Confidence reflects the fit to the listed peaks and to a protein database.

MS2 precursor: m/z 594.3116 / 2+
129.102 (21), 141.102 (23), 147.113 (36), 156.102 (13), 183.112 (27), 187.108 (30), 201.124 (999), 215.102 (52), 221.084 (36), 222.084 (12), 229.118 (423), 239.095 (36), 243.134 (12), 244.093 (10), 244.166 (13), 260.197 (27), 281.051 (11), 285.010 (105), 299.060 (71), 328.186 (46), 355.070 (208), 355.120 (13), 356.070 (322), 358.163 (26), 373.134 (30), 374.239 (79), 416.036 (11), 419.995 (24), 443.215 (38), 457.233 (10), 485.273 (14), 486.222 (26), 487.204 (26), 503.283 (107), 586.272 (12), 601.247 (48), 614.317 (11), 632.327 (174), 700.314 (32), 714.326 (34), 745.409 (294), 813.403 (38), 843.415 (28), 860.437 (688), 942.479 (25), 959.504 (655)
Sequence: DIVDLEENIK (very high)
Theoretical neutral mass: 1186.6081 Da; Bond coverage: 8 of 9; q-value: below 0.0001; Observed mass: 1186.609 Da; Residues whose order the peaks leave open: D1-I2
Assignments: {"y1-H2O": 129.10, "y1": 147.11, "VD-CO internal": 187.11, "a2": 201.12, "VD internal": 215.10, "b2": 229.12, "LE internal": 243.13, "EN internal": 244.09, "y2": 260.20, "b3": 328.19, "DLE internal": 358.16, "EEN internal": 373.13, "y3": 374.24, "b4": 443.22, "VDLE internal": 457.23, "y4-H2O": 485.27, "LEEN internal": 486.22, "DLEE internal": 487.20, "y4": 503.28, "y5-H2O": 614.32, "y5": 632.33, "y6": 745.41, "y7-NH3": 843.42, "y7": 860.44, "y8-NH3": 942.48, "y8": 959.50}

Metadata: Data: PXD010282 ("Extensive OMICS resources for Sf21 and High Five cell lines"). Organisms in this study: Spodoptera frugiperda and Trichoplusia ni. The enzyme used for digestion was trypsin. Fragment peaks have been charge-reduced to 1+ wherever their charge could be determined.